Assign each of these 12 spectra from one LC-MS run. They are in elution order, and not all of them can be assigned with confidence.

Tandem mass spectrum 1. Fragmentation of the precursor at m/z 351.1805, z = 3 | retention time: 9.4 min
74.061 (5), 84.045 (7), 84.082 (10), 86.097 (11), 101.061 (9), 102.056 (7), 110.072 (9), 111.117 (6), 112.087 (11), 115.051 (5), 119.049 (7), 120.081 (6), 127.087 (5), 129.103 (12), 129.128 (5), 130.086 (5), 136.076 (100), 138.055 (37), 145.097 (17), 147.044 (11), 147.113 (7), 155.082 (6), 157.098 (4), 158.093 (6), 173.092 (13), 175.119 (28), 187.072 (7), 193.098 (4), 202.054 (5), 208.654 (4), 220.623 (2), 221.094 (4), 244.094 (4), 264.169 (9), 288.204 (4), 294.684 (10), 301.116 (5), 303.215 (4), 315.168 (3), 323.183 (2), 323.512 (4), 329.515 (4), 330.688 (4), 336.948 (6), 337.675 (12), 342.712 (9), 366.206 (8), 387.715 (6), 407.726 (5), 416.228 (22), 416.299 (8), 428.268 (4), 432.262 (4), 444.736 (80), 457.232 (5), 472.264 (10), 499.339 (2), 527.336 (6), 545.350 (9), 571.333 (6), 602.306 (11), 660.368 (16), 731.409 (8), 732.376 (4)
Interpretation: YGGGEVGTRR (confidence 99%)
Assignments:
74.061 → imm T
84.045 → imm E-H2O
102.056 → imm E
112.087 → imm R-NH3
115.051 → internal GG
129.103 → internal VG-CO
136.076 → imm Y
157.098 → internal VG
158.093 → y(1)-NH3
175.119 → y(1)
187.072 → internal GE
193.098 → a(2)
221.094 → b(2)
244.094 → internal GGE
294.684 → y(5)++
301.116 → internal GGGE
387.715 → y(7)++
416.228 → y(8)++
444.736 → y(9)++
472.264 → y(4)-NH3
571.333 → y(5)-NH3

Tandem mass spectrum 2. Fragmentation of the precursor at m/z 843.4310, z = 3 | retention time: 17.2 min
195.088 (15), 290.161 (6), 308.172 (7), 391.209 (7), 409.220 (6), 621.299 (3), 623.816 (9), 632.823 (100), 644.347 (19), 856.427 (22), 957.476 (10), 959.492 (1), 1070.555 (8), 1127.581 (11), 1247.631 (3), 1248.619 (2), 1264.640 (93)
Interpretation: AEVPSAVWTPEPPGPQDPGERRR (confidence 15%); VRLM(ox)QPDPTESEIALLERMQR (confidence 10%)
Another sequence also explains some of the peaks.
Assignments, assuming the first:
623.816 → y(11)-H2O++
632.823 → y(11)++
1247.631 → y(11)-NH3
1264.640 → b(12)

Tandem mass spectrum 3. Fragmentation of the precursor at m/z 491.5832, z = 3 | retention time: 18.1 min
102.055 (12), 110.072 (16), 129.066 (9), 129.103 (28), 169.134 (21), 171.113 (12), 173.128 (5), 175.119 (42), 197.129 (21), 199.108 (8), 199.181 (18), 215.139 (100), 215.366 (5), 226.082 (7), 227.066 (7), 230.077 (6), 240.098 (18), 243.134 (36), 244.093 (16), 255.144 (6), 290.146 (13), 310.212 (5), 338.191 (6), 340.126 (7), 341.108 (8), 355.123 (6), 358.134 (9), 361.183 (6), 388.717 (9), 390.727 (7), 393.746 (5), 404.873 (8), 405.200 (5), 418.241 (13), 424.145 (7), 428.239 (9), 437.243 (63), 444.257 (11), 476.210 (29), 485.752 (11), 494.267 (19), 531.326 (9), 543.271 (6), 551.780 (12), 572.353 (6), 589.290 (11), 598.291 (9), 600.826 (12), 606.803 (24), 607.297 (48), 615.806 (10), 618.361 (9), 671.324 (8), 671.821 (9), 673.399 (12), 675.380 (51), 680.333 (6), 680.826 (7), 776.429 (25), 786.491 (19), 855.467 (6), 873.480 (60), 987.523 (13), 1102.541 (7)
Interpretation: LEQDNPTGSIKDR (confidence 99%)
Assignments:
102.055 → imm E
171.113 → internal PT-CO
175.119 → y(1)
199.108 → internal PT
215.139 → a(2)
230.077 → internal DN
243.134 → b(2)
244.093 → internal QD
290.146 → y(2)
338.191 → y(6)++
358.134 → internal QDN
388.717 → y(7)++
418.241 → y(3)
428.239 → y(8)-H2O++
437.243 → y(8)++
485.752 → y(9)-NH3++
494.267 → y(9)++
531.326 → y(4)
543.271 → y(10)-NH3++
551.780 → y(10)++
606.803 → y(11)-H2O++
607.297 → y(11)-NH3++
615.806 → y(11)++
618.361 → y(5)
671.324 → y(12)-H2O++
671.821 → y(12)-NH3++
675.380 → y(6)
680.333 → y(12)++
776.429 → y(7)
855.467 → y(8)-H2O
873.480 → y(8)
987.523 → y(9)
1102.541 → y(10)

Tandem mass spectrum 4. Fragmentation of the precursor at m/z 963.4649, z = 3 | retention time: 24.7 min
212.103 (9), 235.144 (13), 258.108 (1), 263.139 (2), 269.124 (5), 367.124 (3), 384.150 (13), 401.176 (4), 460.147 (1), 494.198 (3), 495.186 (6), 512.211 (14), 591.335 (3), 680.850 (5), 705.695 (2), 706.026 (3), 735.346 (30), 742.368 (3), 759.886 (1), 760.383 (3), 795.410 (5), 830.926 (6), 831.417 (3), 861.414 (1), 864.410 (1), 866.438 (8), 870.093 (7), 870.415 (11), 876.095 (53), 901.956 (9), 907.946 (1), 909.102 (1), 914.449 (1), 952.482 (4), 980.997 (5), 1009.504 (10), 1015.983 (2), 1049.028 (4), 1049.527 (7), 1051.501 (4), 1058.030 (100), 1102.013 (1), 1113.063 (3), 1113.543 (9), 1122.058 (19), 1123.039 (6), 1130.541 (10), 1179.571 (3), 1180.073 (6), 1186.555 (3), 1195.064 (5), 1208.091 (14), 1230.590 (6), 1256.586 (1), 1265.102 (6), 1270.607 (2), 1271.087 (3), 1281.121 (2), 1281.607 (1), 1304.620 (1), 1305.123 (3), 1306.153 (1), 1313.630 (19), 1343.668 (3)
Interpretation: YVPNGDQPGGTAAAASAPTATTANGSATGRR (confidence 99%)
Assignments:
212.103 → internal PN
235.144 → a(2)
263.139 → b(2)
269.124 → internal PNG
384.150 → internal PNGD
512.211 → internal PNGDQ
680.850 → y(14)++
759.886 → y(16)++
795.410 → y(17)++
830.926 → y(18)++
866.438 → y(19)++
876.095 → y(29)+++
901.956 → y(20)++
952.482 → y(21)++
980.997 → y(22)++
1009.504 → y(23)++
1049.028 → y(24)-H2O++
1049.527 → y(24)-NH3++
1058.030 → y(24)++
1113.063 → y(25)-H2O++
1113.543 → y(25)-NH3++
1122.058 → y(25)++
1179.571 → y(26)++
1180.073 → y(26)++ isotope
1208.091 → y(27)++
1256.586 → y(28)-NH3++
1265.102 → y(28)++
1304.620 → y(29)-H2O++
1305.123 → y(29)-NH3++
1313.630 → y(29)++
1343.668 → y(14)-NH3

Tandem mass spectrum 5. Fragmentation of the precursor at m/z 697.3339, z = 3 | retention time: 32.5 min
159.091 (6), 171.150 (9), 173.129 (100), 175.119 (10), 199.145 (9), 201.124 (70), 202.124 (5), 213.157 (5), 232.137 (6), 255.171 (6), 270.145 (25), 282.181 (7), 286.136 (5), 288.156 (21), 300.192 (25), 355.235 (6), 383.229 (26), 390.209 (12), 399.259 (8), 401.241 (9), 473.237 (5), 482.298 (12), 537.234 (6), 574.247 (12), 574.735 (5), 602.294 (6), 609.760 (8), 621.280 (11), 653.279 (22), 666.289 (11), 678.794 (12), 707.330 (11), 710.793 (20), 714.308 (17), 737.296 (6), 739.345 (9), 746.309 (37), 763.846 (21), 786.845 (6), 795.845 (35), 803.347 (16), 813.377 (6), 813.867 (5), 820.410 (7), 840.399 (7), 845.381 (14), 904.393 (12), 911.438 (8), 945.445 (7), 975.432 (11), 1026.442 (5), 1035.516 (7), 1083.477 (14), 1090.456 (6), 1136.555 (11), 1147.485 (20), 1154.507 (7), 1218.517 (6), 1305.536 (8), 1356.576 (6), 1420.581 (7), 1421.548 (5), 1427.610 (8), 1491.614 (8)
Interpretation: TVSLVVADSAGDATHEM(ox)SAGR (confidence 99%)
Assignments:
171.150 → internal VV-CO
173.129 → a(2)
175.119 → y(1)
199.145 → internal VV
201.124 → b(2)
202.124 → b(2) isotope
232.137 → y(2)
270.145 → b(3)-H2O
282.181 → internal VSL-H2O
288.156 → b(3)
300.192 → internal VSL
383.229 → b(4)-H2O
390.209 → y(4)
399.259 → internal VSLV
401.241 → b(4)
482.298 → b(5)-H2O
574.247 → y(11)++
602.294 → y(6)-CH4SO
609.760 → y(12)++
621.280 → y(13)-CH4SO++
653.279 → y(13)++
666.289 → y(6)
678.794 → y(14)-CH4SO++
710.793 → y(14)++
714.308 → y(15)-CH4SO++
739.345 → y(7)-CH4SO
746.309 → y(15)++
763.846 → y(16)-CH4SO++
786.845 → y(16)-H2O++
795.845 → y(16)++
803.347 → y(7)
813.377 → y(17)-CH4SO++
840.399 → y(8)-CH4SO
845.381 → y(17)++
904.393 → y(8)
911.438 → y(9)-CH4SO
945.445 → y(19)++
975.432 → y(9)
1083.477 → y(11)-CH4SO
1090.456 → y(10)
1147.485 → y(11)
1218.517 → y(12)
1305.536 → y(13)
1356.576 → y(14)-CH4SO
1420.581 → y(14)
1427.610 → y(15)-CH4SO
1491.614 → y(15)

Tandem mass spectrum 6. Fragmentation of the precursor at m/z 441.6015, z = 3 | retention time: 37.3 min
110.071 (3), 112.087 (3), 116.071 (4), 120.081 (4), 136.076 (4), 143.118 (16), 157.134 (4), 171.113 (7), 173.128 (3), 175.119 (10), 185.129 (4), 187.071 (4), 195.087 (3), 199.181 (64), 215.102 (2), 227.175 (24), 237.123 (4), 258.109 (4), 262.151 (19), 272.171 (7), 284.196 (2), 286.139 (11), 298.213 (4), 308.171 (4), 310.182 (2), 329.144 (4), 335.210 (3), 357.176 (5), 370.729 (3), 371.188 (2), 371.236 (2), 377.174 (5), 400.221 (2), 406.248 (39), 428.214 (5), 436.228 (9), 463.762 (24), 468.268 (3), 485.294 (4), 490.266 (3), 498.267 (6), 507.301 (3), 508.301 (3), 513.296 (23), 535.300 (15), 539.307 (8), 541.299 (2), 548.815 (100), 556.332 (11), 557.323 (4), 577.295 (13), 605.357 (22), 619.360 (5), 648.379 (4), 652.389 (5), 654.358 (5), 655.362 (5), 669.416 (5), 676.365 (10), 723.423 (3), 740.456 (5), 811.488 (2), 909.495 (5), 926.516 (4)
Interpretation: LLAVDAAIAGRPR (confidence 99%)
Assignments:
112.087 → imm R-NH3
143.118 → internal AV-CO
157.134 → internal LA-CO
171.113 → internal AV
175.119 → y(1)
185.129 → internal LA
187.071 → internal DA
199.181 → a(2)
215.102 → internal VD
227.175 → b(2)
258.109 → internal DAA
272.171 → y(2)
284.196 → internal LAV
286.139 → internal AVD
298.213 → b(3)
335.210 → y(6)++
357.176 → internal AVDA
370.729 → y(7)++
406.248 → y(8)++
463.762 → y(9)++
468.268 → y(4)-NH3
485.294 → y(4)
513.296 → y(10)++
539.307 → y(5)-NH3
548.815 → y(11)++
556.332 → y(5)
605.357 → y(12)++
652.389 → y(6)-NH3
669.416 → y(6)
723.423 → y(7)-NH3
740.456 → y(7)
811.488 → y(8)
909.495 → y(9)-NH3
926.516 → y(9)

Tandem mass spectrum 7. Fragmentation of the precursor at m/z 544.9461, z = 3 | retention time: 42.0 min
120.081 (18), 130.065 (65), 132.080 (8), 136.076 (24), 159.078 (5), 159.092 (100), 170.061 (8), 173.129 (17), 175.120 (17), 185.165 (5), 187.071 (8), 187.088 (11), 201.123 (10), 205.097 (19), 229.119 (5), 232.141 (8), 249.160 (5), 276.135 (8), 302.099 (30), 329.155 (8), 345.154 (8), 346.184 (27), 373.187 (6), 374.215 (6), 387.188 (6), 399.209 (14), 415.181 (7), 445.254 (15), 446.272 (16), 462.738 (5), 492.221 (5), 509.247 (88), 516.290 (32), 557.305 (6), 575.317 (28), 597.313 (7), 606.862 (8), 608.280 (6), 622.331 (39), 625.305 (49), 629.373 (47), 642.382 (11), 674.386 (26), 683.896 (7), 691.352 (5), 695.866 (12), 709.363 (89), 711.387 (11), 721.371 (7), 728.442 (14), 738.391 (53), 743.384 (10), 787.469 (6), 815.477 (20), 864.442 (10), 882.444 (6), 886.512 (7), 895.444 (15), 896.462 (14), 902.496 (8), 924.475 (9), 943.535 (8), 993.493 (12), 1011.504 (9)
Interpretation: NQRPELWSLYNGR (confidence 99%)
Assignments:
136.076 → imm Y
159.092 → imm W
173.129 → internal SL-CO
175.120 → y(1)
201.123 → internal SL
232.141 → y(2)
329.155 → y(3)-NH3
346.184 → y(3)
399.209 → b(3)
462.738 → b(7)++
492.221 → y(4)-NH3
509.247 → y(4)
597.313 → a(5)
608.280 → b(5)-NH3
622.331 → y(5)
625.305 → b(5)
691.352 → y(6)-H2O
695.866 → y(11)++
709.363 → y(6)
721.371 → b(6)-NH3
738.391 → b(6)
895.444 → y(7)
924.475 → b(7)
993.493 → b(8)-H2O
1011.504 → b(8)
Probably co-isolated: FGASVLAAAAGR/2 at m/z 545.80, with b(2) 205.097, b(3) 276.135, y(4) 374.215, y(5) 445.254, y(6) 516.290, b(6) 575.317, y(7) 629.373, y(8) 728.442, y(9) 815.477, y(10) 886.512, y(11) 943.535

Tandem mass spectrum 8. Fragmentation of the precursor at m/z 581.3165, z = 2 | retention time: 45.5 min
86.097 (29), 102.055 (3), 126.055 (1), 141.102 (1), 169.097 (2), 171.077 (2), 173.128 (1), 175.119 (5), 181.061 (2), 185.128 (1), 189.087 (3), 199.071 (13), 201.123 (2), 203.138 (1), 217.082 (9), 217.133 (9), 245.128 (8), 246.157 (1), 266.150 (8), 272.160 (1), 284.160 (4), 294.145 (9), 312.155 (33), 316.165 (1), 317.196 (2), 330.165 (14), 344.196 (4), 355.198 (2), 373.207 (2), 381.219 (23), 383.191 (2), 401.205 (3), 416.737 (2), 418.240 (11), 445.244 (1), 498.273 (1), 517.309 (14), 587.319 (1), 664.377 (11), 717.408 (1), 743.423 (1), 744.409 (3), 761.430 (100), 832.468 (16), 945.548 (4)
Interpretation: ESLAPFVTAAR (confidence 99%)
Assignments:
86.097 → imm L/I
102.055 → a(1)
141.102 → internal AP-CO
169.097 → internal AP
173.128 → internal SL-CO
175.119 → y(1)
185.128 → internal LA
189.087 → a(2)
199.071 → b(2)-H2O
201.123 → internal SL
217.082 → b(2)
217.133 → internal PF-CO
245.128 → internal PF
246.157 → y(2)
272.160 → internal SLA
312.155 → b(3)-H2O
316.165 → internal APF
317.196 → y(3)
330.165 → b(3)
344.196 → internal PFV
373.207 → a(4)
381.219 → y(7)++
383.191 → b(4)-H2O
401.205 → b(4)
416.737 → y(8)++
418.240 → y(4)
445.244 → internal PFVT
517.309 → y(5)
587.319 → internal PFVTAA
664.377 → y(6)
743.423 → y(7)-H2O
744.409 → y(7)-NH3
761.430 → y(7)
832.468 → y(8)
945.548 → y(9)

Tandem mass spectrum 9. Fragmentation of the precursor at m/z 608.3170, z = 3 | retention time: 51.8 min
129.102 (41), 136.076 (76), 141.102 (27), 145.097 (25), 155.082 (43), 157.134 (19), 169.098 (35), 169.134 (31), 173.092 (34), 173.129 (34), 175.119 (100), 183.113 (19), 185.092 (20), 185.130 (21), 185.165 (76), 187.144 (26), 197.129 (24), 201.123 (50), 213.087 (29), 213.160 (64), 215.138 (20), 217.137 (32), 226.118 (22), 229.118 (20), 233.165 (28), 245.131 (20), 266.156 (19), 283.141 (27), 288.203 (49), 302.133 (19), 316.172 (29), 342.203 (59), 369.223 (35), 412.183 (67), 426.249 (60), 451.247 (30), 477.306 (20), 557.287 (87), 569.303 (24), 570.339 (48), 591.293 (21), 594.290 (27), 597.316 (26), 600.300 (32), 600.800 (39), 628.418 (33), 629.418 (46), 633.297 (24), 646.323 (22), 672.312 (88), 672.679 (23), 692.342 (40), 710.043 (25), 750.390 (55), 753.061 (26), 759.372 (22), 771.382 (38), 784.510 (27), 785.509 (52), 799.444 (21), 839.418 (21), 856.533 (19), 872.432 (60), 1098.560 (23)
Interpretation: LVEVPAAGDVTVDMGPPR (confidence 99%)
Assignments:
175.119 → y(1)
185.165 → a(2)
213.160 → b(2)
342.203 → b(3)
369.223 → y(3)
412.183 → internal PAAGD
426.249 → y(4)
557.287 → y(5)
672.312 → y(6)
771.382 → y(7)
872.432 → y(8)

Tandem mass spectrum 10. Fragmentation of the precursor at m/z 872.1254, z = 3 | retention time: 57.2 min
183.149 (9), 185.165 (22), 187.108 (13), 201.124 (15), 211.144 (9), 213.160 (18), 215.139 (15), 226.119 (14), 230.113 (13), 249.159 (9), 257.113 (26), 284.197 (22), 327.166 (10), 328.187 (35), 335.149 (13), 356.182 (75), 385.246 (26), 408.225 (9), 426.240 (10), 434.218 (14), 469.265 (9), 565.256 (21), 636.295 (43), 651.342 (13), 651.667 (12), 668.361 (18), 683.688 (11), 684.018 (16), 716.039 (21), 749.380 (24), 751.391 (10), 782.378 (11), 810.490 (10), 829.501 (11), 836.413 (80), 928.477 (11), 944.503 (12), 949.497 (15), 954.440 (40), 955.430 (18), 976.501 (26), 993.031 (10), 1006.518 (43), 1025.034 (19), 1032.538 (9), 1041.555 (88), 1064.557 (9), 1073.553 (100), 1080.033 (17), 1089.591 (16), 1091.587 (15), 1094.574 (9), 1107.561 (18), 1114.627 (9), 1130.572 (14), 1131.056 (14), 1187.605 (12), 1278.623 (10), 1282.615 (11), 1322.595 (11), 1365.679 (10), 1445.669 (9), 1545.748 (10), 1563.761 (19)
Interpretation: (ac)-VDVLPPPPGDRIEPIGIEVEM(ox)QR (confidence 90%)
Assignments:
257.113 → b(2)
284.197 → internal IGI
328.187 → a(3)
356.182 → b(3)
469.265 → b(4)
944.503 → y(17)-CH4SO++
976.501 → y(17)++
993.031 → y(18)-CH4SO++
1025.034 → y(18)++
1041.555 → y(19)-CH4SO++
1064.557 → y(19)-H2O++
1073.553 → y(19)++
1187.605 → y(10)

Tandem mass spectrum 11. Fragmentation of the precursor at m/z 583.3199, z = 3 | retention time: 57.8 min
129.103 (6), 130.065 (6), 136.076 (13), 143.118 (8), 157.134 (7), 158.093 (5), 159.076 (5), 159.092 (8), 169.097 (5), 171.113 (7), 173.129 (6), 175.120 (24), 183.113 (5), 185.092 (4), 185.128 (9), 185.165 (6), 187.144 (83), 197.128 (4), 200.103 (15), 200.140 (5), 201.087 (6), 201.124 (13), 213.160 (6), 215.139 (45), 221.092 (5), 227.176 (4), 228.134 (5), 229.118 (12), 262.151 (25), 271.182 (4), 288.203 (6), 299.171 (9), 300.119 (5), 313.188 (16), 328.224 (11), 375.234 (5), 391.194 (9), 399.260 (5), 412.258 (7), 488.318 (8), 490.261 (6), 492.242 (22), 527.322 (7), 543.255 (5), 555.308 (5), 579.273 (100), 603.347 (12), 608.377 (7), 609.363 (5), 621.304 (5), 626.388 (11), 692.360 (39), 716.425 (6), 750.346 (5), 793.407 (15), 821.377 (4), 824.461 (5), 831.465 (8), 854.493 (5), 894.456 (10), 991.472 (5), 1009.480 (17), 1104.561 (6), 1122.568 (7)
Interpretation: TLLAQVLDTTISTESR (confidence 99%)
Assignments:
157.134 → internal LA-CO
158.093 → y(1)-NH3
173.129 → internal IS-CO
175.120 → y(1)
183.113 → internal IS-H2O
185.128 → internal LA
185.165 → internal VL-CO
187.144 → a(2)
197.128 → b(2)-H2O
200.103 → internal AQ
200.140 → internal QV-CO
201.124 → internal IS
213.160 → internal VL
215.139 → b(2)
227.176 → internal LL
228.134 → internal QV
229.118 → internal LD
262.151 → y(2)
299.171 → internal AQV
313.188 → internal LAQ
328.224 → b(3)
391.194 → y(3)
399.260 → b(4)
412.258 → internal LAQV
492.242 → y(4)
527.322 → b(5)
579.273 → y(5)
608.377 → b(6)-H2O
609.363 → b(6)-NH3
626.388 → b(6)
692.360 → y(6)
793.407 → y(7)
854.493 → b(8)
894.456 → y(8)
991.472 → y(9)-H2O
1009.480 → y(9)
1104.561 → y(10)-H2O
1122.568 → y(10)

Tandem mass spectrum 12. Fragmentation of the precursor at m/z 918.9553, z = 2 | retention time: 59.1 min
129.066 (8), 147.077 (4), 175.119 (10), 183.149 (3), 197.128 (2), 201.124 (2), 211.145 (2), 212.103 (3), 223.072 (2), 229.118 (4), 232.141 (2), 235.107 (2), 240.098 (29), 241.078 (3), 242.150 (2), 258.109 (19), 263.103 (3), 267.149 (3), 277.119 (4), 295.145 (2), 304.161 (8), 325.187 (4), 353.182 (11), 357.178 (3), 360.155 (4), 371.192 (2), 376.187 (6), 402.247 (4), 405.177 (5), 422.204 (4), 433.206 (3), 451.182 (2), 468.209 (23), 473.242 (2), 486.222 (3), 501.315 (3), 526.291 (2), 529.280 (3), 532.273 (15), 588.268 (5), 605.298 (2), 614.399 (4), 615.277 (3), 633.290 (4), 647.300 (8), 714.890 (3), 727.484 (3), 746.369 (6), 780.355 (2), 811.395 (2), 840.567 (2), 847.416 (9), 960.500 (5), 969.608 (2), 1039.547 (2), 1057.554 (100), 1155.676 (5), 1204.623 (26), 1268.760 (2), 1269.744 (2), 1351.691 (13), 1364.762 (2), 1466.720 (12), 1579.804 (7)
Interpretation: EQLDFFPLTVDVEER (confidence 99%)
Assignments:
175.119 → y(1)
183.149 → internal PL-CO
201.124 → internal TV
211.145 → internal PL
229.118 → internal LD
235.107 → internal DF-CO
240.098 → b(2)-H2O
242.150 → internal QL
258.109 → b(2)
263.103 → internal DF
267.149 → internal FF-CO
295.145 → internal FF
304.161 → y(2)
353.182 → b(3)-H2O
357.178 → internal QLD
371.192 → b(3)
376.187 → internal LDF
433.206 → y(3)
468.209 → b(4)-H2O
486.222 → b(4)
526.291 → internal PLTVD
529.280 → y(9)++
532.273 → y(4)
605.298 → a(5)
615.277 → b(5)-H2O
633.290 → b(5)
647.300 → y(5)
746.369 → y(6)
780.355 → b(6)
847.416 → y(7)
960.500 → y(8)
1039.547 → y(9)-H2O
1057.554 → y(9)
1204.623 → y(10)
1351.691 → y(11)
1466.720 → y(12)
1579.804 → y(13)
Probably co-isolated: TTDHGVTVSLESGTTIDAELLLVAVGR/3 at m/z 918.83, with y(2) 232.141, y(4) 402.247, y(5) 501.315, y(6) 614.399, y(7) 727.484, b(8) 811.395, y(8) 840.567, y(9) 969.608, y(11) 1155.676, y(12) 1268.760

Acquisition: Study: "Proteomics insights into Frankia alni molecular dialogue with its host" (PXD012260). Organism: Frankia alni ACN14a. Proteomic profiling of the nitrogen-fixing actinobacterium Frankia alni ACN14a to define proteins involved in its molecular dialogue with its actinorhizal plant host. Experimental condition: strain: ACN14a. Proteins were digested with trypsin. Which instrument? Q Exactive.